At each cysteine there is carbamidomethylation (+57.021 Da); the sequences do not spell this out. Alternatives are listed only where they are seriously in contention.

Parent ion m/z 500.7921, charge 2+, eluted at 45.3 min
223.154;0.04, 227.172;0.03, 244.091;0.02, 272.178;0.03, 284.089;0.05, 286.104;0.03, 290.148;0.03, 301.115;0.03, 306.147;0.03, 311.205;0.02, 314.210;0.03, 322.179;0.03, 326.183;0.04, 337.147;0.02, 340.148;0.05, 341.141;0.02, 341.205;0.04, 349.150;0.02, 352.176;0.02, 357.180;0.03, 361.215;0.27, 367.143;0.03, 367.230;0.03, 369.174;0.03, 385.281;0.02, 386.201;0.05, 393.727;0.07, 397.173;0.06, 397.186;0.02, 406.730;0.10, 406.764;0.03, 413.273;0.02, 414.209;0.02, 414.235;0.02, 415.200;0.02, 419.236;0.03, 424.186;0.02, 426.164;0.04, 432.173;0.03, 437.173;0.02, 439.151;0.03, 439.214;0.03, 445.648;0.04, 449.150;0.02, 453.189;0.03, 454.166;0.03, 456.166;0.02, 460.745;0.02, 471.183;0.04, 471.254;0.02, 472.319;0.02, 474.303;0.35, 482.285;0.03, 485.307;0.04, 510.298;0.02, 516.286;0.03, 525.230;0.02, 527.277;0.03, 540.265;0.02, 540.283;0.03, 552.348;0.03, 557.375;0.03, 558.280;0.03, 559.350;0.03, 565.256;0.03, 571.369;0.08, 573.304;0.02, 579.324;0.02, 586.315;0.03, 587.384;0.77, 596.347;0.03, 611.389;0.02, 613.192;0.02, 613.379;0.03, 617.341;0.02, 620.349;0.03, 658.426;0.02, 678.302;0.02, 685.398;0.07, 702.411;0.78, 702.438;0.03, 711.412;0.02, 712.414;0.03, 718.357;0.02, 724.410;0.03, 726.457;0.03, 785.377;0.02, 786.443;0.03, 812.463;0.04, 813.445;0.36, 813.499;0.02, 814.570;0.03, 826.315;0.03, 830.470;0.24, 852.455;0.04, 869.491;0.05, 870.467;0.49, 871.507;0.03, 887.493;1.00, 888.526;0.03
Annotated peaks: y3 = 361.215 | y4 = 474.303 | y5 = 587.384 | y6 = 702.411 | y7 = 830.470 | y8 = 887.493 | b5 = 527.277 | y7-H2O = 812.463 | y7-NH3 = 813.445 | y7-H2O++ = 406.730 | y8-H2O = 869.491 | y8-NH3 = 870.467 | b4-NH3 = 397.173 | QD internal = 244.091 | GQD internal = 301.115 | LISV internal = 413.273
Possible identities: {"LGQDLISVR": "99%"}
Mods: none; Elemental formula: C43H77N13O14; Neutral mass: 999.570 Da

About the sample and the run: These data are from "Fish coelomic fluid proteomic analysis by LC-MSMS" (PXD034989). Digestion: trypsin. Instrument of acquisition: timsTOF Pro.